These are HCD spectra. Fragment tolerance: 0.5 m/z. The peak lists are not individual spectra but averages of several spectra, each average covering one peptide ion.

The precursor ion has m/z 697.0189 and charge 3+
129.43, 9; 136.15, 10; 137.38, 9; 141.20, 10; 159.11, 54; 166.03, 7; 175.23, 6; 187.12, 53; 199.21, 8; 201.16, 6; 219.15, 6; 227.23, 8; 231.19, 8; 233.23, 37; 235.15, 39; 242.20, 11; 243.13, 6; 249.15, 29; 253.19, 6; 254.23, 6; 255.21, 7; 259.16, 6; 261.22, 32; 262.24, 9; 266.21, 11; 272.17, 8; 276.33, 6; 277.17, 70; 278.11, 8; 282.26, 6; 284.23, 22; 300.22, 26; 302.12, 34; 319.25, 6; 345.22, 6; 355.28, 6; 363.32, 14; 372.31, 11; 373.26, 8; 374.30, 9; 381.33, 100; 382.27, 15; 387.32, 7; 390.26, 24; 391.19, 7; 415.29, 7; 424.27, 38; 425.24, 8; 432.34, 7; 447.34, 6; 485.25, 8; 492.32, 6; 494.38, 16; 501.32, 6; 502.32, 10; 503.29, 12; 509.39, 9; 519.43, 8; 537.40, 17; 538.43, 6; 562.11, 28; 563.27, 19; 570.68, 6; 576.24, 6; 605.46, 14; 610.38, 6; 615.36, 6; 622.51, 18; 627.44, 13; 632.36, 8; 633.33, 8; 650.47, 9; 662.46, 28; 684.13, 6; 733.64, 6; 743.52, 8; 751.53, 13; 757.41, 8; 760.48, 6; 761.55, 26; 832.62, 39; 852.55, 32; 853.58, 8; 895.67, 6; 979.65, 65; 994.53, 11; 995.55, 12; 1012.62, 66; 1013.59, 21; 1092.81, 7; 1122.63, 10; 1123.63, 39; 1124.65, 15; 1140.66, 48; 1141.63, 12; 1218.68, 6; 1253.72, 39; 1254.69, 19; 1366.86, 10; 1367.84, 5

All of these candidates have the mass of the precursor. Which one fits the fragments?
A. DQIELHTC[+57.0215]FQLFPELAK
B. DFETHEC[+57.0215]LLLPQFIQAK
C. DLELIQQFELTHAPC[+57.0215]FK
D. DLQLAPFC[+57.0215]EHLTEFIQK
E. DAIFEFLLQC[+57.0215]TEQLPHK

E, which is DAIFEFLLQC[+57.0215]TEQLPHK. How many b and y ions match? 2 for A, 0 for B, 3 for C, 1 for D and 19 for E.

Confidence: almost certain, 99%
Annotated peaks: {"284.23": "y2", "381.33": "y3", "494.38": "y4", "622.51": "y5", "751.53": "y6", "852.55": "y7", "1012.62": "y8", "1140.66": "y9", "1253.72": "y10", "627.44": "y10^2", "1366.86": "y11", "684.13": "y11^2", "757.41": "y12^2", "895.67": "y14^2", "187.12": "b2", "300.22": "b3", "447.34": "b4", "576.24": "b5", "266.21": "y2-18", "363.32": "y3-18", "605.46": "y5-17", "994.53": "y8-18", "995.55": "y8-17", "1122.63": "y9-18", "282.26": "b3-18", "610.38": "b10-18^2", "159.11": "a2", "272.17": "a3", "382.27": "y3+i", "853.58": "y7+i", "1013.59": "y8+i", "1141.63": "y9+i", "1254.69": "y10+i", "1367.84": "y11+i"}